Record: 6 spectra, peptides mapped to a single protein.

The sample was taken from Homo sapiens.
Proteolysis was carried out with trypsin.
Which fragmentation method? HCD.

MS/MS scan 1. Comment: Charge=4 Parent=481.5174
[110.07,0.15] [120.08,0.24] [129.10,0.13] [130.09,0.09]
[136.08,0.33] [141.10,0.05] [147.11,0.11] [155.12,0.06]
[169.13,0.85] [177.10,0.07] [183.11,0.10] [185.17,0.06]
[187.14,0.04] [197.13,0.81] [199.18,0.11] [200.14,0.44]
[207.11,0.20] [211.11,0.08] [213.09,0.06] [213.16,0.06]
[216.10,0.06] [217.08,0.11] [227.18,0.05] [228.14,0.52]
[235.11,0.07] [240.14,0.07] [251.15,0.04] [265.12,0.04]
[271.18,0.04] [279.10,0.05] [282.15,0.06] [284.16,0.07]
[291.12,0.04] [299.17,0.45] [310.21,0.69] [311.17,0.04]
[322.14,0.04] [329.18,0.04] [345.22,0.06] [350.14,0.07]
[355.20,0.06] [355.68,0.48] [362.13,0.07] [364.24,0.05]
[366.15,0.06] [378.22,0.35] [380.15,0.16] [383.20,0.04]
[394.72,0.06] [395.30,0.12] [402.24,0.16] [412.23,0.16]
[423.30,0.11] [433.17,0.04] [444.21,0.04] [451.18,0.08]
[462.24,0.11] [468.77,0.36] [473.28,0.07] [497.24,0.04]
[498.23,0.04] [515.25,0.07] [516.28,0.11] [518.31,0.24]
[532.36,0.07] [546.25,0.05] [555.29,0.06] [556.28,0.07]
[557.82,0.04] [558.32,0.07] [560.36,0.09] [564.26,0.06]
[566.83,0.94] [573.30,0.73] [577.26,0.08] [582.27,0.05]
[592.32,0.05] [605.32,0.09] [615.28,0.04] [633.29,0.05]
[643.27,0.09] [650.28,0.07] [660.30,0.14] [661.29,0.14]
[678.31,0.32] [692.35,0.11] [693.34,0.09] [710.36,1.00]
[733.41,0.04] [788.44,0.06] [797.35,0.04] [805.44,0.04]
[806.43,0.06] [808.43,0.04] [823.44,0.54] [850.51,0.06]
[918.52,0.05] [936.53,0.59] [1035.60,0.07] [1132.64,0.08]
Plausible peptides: {"NLAYDTLPVLIHGNGPTK": "99%"}
Peak assignments: 710.36 (y7), 566.83 (y11++), 169.13 (internal-PV-CO), 197.13 (internal-PV), 573.30 (y6), 310.21 (internal-LPV), 936.53 (y9), 823.44 (y8), 228.14 (b2), 355.68 (y7++), 299.17 (b3), 200.14 (a2), 468.77 (y9++), 378.22 (y11+++), 136.08 (Imm-Y), 678.31 (b6), 518.31 (y10++), 207.11 (internal-AY-CO), 380.15 (internal-YDT), 402.24 (y4), 412.23 (y8++), 110.07 (Imm-H), 660.30 (b6-H2O), 661.29 (b6-NH3), 129.10 (y1-H2O), 217.08 (internal-DT), 692.35 (y7-H2O), 199.18 (internal-LI-CO), 147.11 (y1), 516.28 (y5), 462.24 (b4), 423.30 (internal-LPVL), 130.09 (y1-NH3), 560.36 (internal-PVLIH), 693.34 (y7-NH3), 1132.64 (y11), 211.11 (b2-NH3), 451.18 (internal-AYDT), 577.26 (b5), 1035.60 (y10), 558.32 (y11-NH3++), 350.14 (internal-AYD), 235.11 (internal-AY), 362.13 (internal-YDT-H2O), 555.29 (y6-H2O), 213.16 (internal-VL), 345.22 (y3), 366.15 (internal-HGNG), 185.17 (internal-VL-CO), 282.15 (b3-NH3), 364.24 (internal-LIH), 279.10 (internal-YD), 227.18 (internal-LI), 918.52 (y9-H2O), 557.82 (y11-H2O++), 251.15 (internal-IH), 271.18 (a3), 805.44 (y8-H2O)

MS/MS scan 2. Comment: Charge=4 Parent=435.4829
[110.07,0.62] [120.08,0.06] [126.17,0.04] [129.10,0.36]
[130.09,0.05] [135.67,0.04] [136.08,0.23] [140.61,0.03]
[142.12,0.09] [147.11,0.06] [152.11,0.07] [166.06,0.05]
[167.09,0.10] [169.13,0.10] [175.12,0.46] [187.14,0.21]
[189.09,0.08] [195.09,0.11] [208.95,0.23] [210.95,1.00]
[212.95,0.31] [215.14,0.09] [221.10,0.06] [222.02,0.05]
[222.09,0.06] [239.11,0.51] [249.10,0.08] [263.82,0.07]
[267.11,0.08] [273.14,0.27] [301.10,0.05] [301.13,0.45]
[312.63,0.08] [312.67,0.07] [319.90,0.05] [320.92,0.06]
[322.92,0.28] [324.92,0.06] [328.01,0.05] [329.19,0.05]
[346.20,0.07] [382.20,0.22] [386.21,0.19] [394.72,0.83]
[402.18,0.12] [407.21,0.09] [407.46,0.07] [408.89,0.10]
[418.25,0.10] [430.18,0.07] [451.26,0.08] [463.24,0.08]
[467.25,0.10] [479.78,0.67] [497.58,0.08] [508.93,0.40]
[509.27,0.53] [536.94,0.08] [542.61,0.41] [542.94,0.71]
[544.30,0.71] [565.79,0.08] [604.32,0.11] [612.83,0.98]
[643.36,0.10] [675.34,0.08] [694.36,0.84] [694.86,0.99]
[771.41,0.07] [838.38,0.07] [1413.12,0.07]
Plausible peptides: {"LTHYHEGLPTTRGTR": "99%"}
Peak assignments: 694.86 (b12-H2O++), 612.83 (y11++), 694.36 (y12++), 394.72 (y7++), 542.94 (y14+++ iso1), 544.30 (y10++), 479.78 (y9++), 110.07 (Imm-H), 509.27 (y13+++ iso1), 239.11 (internal-TH), 175.12 (y1), 301.13 (internal-HY), 542.61 (y14+++), 508.93 (y13+++), 273.14 (internal-HY-CO), 136.08 (Imm-Y), 187.14 (a2), 386.21 (y7-NH3++), 402.18 (internal-THY), 604.32 (y11-NH3++), 408.89 (y11+++), 407.21 (y14++++), 215.14 (b2), 451.26 (y8++), 267.11 (internal-HE), 249.10 (internal-HE-H2O), 463.24 (y12+++), 838.38 (b7), 346.20 (y6++), 771.41 (y7-NH3), 407.46 (y14++++ iso1), 221.10 (internal-TH-H2O)

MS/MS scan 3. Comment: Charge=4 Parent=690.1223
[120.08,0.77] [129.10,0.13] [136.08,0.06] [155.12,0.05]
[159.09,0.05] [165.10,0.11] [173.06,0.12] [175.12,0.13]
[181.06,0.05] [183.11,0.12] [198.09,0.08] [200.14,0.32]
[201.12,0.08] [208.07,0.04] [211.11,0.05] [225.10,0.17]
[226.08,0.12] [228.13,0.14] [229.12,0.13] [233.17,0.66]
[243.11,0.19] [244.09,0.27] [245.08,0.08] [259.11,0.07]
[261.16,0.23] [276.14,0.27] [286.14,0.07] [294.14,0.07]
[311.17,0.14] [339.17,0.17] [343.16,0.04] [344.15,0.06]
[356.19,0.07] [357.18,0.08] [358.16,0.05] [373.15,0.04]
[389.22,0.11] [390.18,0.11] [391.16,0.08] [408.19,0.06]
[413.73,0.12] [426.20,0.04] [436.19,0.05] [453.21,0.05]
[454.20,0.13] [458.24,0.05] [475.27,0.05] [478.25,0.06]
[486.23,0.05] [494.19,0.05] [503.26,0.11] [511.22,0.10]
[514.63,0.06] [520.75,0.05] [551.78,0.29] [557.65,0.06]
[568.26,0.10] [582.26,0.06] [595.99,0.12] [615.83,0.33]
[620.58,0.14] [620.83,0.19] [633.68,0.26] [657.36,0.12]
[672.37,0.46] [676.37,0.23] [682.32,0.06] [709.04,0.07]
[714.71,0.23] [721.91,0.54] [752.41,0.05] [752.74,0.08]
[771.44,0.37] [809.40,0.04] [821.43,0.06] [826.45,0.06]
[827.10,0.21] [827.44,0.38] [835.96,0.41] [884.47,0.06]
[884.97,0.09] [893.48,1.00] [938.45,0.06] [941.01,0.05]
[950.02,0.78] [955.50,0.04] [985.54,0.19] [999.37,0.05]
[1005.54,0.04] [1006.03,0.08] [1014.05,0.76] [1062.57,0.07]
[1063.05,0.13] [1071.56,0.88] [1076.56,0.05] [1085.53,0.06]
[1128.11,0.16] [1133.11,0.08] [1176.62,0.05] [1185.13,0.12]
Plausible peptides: {"IFQNLDGALDEVVLKFEMGHVRAR": "99%"}
Peak assignments: 893.48 (y15++), 1071.56 (y19++), 950.02 (y16++), 120.08 (Imm-F), 1014.05 (y18++), 233.17 (a2), 721.91 (y12++), 672.37 (y11++), 835.96 (y14++), 771.44 (y13++), 615.83 (y10++), 200.14 (internal-NL-CO), 551.78 (y9++), 276.14 (internal-FQ), 244.09 (internal-DGA), 633.68 (y16+++), 714.71 (y19+++), 261.16 (b2), 676.37 (y18+++), 985.54 (y17++), 243.11 (internal-QN), 1128.11 (y20++), 228.13 (internal-NL), 1063.05 (y19-NH3++), 175.12 (y1), 229.12 (internal-LD), 1185.13 (y21++), 657.36 (y17+++), 173.06 (internal-DG), 595.99 (y15+++), 413.73 (y7++), 389.22 (b3), 390.18 (internal-FQN), 503.26 (b4), 884.97 (y15-NH3++), 201.12 (internal-LD-CO), 752.74 (y20+++ iso1), 357.18 (internal-LDGA), 245.08 (internal-DE), 356.19 (internal-QNL), 1062.57 (y19-H2O++), 286.14 (internal-LDG), 826.45 (y7), 344.15 (internal-DEV), 1085.53 (y9-NH3), 557.65 (y14+++), 478.25 (y8++), 884.47 (y15-H2O++), 514.63 (y13+++), 486.23 (b4-NH3), 941.01 (y16-H2O++), 475.27 (a4), 752.41 (y20+++), 1176.62 (y21-NH3++), 358.16 (internal-LDE), 955.50 (y8), 1005.54 (y18-NH3++), 343.16 (internal-NLD)

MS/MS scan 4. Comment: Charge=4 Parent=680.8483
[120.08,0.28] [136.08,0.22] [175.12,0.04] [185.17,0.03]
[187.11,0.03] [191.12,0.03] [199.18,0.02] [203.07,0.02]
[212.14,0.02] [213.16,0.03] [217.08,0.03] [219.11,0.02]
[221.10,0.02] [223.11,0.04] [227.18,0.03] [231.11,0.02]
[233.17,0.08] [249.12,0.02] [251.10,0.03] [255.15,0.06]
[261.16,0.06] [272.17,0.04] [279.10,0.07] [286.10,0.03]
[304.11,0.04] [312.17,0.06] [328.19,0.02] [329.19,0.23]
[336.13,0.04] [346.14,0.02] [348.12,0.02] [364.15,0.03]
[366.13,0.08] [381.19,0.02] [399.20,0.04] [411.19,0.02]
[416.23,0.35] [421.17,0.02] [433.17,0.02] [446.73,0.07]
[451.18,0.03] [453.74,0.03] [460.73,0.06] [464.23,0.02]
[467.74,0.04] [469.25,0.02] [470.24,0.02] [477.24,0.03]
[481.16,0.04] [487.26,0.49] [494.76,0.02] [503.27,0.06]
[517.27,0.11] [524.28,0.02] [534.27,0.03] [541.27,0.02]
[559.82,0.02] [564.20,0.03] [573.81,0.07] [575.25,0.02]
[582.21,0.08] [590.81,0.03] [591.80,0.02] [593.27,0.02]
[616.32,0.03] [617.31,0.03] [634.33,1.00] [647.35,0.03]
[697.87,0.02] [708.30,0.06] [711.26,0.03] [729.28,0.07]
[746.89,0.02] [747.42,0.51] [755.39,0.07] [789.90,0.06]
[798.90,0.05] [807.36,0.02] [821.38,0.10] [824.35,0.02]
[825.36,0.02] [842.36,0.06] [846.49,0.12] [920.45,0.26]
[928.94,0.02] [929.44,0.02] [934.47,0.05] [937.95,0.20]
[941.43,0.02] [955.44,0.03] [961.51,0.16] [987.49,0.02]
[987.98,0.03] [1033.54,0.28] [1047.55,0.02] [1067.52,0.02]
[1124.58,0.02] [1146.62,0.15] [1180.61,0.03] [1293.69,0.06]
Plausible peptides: {"(ac)-HADKEDLVILFADSYDVLFASGPR": "99%"}
Peak assignments: 634.33 (y6), 747.42 (y7), 487.26 (y5), 416.23 (y4), 120.08 (Imm-F), 329.19 (y3), 136.08 (Imm-Y), 937.95 (b16++), 961.51 (y9), 846.49 (y8), 366.13 (internal-DSY), 233.17 (internal-LF-CO), 755.39 (b13++), 279.10 (internal-YD), 255.15 (y2-NH3), 261.16 (internal-LF), 312.17 (y3-NH3), 789.90 (b14-H2O++), 798.90 (b14++), 481.16 (internal-DSYD), 272.17 (y2), 223.11 (internal-SY-CO), 175.12 (y1), 399.20 (y4-NH3), 185.17 (internal-LV-CO), 213.16 (internal-LV), 251.10 (internal-SY), 616.32 (y6-H2O), 191.12 (internal-FA-CO), 227.18 (internal-IL), 987.98 (b17++ iso1), 203.07 (internal-DS), 328.19 (internal-DLV), 348.12 (internal-DSY-H2O), 929.44 (b16-NH3++), 469.25 (y5-H2O), 219.11 (internal-FA), 1124.58 (y10), 470.24 (y5-NH3), 697.87 (b12++), 987.49 (b17++), 928.94 (b16-H2O++), 199.18 (internal-IL-CO), 421.17 (internal-FADS)

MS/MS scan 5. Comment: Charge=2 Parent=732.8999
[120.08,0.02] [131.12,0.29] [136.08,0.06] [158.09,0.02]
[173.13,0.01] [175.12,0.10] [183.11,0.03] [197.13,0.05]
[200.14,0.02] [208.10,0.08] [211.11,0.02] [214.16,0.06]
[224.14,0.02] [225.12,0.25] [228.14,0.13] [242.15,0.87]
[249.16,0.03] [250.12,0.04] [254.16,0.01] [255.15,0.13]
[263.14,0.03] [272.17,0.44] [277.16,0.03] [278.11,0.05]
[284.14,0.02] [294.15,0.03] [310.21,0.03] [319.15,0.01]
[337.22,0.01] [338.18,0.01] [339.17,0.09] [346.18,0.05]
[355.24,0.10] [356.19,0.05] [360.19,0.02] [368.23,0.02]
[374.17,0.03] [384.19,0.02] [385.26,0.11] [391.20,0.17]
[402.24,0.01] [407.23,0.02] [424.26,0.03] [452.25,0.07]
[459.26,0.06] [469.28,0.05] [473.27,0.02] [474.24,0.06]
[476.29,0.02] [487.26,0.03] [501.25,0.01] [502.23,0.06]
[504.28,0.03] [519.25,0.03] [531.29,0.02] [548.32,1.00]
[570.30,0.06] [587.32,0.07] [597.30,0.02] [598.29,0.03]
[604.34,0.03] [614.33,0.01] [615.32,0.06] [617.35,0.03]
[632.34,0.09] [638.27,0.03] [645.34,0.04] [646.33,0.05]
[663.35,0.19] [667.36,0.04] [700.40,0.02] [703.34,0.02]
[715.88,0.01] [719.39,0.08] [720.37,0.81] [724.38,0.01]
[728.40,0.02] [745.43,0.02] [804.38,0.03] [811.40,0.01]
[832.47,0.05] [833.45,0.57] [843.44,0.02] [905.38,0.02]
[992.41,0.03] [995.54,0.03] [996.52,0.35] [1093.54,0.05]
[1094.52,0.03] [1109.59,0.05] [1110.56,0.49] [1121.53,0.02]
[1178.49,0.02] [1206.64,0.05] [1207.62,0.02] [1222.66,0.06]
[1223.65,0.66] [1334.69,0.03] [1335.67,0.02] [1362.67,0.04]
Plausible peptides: {"LQLNYLGN(deam)YIPR": "99%"}
Peak assignments: 548.32 (y4), 242.15 (b2), 720.37 (y6), 1223.65 (y10), 833.45 (y7), 1110.56 (y9), 272.17 (y2), 996.52 (y8), 225.12 (b2-NH3), 663.35 (y5), 391.20 (internal-LNY), 255.15 (y2-NH3), 228.14 (internal-LN), 385.26 (y3), 355.24 (b3), 175.12 (y1), 632.34 (b5), 452.25 (b4-NH3), 136.08 (Imm-Y), 214.16 (a2), 615.32 (b5-NH3), 1093.54 (y9-NH3), 356.19 (internal-QLN), 278.11 (internal-NY), 646.33 (y5-NH3), 469.28 (b4), 250.12 (internal-NY-CO), 249.16 (internal-YL-CO), 504.28 (internal-LNYL), 519.25 (internal-QLNY), 604.34 (a5), 277.16 (internal-YL), 745.43 (b6), 703.34 (y6-NH3), 728.40 (b6-NH3), 200.14 (internal-LN-CO), 224.14 (b2-H2O), 368.23 (y3-NH3), 158.09 (y1-NH3), 531.29 (y4-NH3), 614.33 (b5-H2O), 337.22 (b3-H2O), 724.38 (precursor-NH3++), 254.16 (y2-H2O)

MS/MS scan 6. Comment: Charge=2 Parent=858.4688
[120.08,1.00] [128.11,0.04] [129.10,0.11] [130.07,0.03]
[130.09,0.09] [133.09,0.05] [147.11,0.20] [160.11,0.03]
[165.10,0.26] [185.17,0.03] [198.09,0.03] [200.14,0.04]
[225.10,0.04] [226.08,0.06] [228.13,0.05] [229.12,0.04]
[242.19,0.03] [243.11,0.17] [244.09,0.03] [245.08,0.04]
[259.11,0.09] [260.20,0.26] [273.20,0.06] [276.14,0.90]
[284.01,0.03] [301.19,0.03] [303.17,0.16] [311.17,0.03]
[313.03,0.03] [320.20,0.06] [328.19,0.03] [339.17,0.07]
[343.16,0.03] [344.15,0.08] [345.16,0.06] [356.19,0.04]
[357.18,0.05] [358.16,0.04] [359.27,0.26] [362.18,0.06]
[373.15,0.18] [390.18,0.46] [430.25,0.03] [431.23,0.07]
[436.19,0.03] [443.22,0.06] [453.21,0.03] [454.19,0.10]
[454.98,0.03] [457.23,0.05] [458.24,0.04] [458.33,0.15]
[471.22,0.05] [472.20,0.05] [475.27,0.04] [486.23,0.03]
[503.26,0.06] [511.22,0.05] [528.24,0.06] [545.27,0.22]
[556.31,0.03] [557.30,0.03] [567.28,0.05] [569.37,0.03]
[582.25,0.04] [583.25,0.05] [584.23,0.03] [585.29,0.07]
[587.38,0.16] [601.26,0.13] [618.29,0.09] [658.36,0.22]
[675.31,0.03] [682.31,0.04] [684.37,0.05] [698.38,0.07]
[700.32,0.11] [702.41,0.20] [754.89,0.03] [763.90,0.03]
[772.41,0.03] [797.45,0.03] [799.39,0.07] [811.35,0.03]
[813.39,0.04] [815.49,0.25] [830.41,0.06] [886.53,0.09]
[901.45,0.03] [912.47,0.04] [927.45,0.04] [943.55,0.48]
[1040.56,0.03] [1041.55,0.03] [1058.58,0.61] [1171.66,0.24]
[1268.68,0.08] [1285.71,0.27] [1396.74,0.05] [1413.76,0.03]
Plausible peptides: {"(ac)-IFQNLDGALDEVVLK": "99%"}
Peak assignments: 120.08 (Imm-F), 276.14 (internal-FQ), 1058.58 (y10), 943.55 (y9), 390.18 (internal-FQN), 1285.71 (y12), 260.20 (y2), 359.27 (y3), 815.49 (y7), 1171.66 (y11), 545.27 (b4), 658.36 (b5), 147.11 (y1), 702.41 (y6), 243.11 (internal-QN), 303.17 (b2), 587.38 (y5), 458.33 (y4), 129.10 (y1-H2O), 130.09 (y1-NH3), 886.53 (y8), 344.15 (internal-DEV), 1268.68 (y12-NH3), 698.38 (y13-H2O++), 431.23 (b3), 503.26 (internal-FQNL), 528.24 (b4-NH3), 443.22 (internal-DEVV), 830.41 (b7), 1396.74 (y13-NH3), 357.18 (internal-LDGA), 228.13 (internal-NL), 471.22 (internal-QNLD), 457.23 (internal-LDEV), 128.11 (a1), 245.08 (internal-DE), 356.19 (internal-QNL), 229.12 (internal-LD), 358.16 (internal-LDE), 200.14 (internal-NL-CO), 1040.56 (y10-H2O), 242.19 (y2-H2O), 569.37 (y5-H2O), 901.45 (b8), 772.41 (y14-NH3++), 343.16 (internal-NLD), 1041.55 (y10-NH3), 328.19 (internal-EVV), 1413.76 (y13)

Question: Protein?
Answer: Procollagen-lysine,2-oxoglutarate 5-dioxygenase 1 (PLOD1, Q02809).

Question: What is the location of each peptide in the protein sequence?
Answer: HADKEDLVILFADSYDVLFASGPR (88-111), IFQNLDGALDEVVLK (206-220), IFQNLDGALDEVVLKFEMGHVRAR (206-229), NLAYDTLPVLIHGNGPTK (230-247), LQLNYLGNYIPR (248-259), LTHYHEGLPTTRGTR (704-718).

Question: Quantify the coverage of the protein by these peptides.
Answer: 13%, that is 93 of 727 residues.